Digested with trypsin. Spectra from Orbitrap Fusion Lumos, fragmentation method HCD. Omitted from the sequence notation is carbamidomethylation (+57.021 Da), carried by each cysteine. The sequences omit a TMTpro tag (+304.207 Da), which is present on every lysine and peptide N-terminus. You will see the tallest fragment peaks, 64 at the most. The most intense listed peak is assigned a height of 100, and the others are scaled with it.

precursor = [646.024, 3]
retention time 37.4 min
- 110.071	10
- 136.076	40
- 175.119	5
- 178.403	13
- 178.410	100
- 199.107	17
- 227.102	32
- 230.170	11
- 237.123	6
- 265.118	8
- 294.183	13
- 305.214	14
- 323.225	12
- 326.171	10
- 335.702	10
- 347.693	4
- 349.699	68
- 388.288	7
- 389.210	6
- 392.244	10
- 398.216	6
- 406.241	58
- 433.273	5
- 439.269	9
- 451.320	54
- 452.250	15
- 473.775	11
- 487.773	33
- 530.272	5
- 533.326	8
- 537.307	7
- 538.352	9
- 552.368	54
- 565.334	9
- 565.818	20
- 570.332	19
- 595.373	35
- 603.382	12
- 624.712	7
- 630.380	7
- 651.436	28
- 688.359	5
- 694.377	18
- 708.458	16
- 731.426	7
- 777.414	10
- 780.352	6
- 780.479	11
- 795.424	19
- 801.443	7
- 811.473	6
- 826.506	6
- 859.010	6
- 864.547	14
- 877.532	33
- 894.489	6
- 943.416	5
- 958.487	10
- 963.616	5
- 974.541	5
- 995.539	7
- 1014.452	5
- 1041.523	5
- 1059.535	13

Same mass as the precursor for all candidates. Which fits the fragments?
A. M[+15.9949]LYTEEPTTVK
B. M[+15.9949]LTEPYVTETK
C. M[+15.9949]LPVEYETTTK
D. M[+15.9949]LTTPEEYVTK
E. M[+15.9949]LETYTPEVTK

(E)

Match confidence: 0.99
Marked peaks:
m/z 451.320: y1
m/z 552.368: y2
m/z 651.436: y3
m/z 780.479: y4
m/z 877.532: y5
m/z 439.269: y5++
m/z 452.250: b1
m/z 565.334: b2
m/z 694.377: b3
m/z 795.424: b4
m/z 958.487: b5
m/z 1059.535: b6
m/z 630.380: b3-CH4SO
m/z 731.426: b4-CH4SO
m/z 777.414: b4-H2O
m/z 894.489: b5-CH4SO
m/z 995.539: b6-CH4SO
m/z 1041.523: b6-H2O
m/z 326.171: int. PEV
m/z 136.076: Y immonium
m/z 305.214: tag ion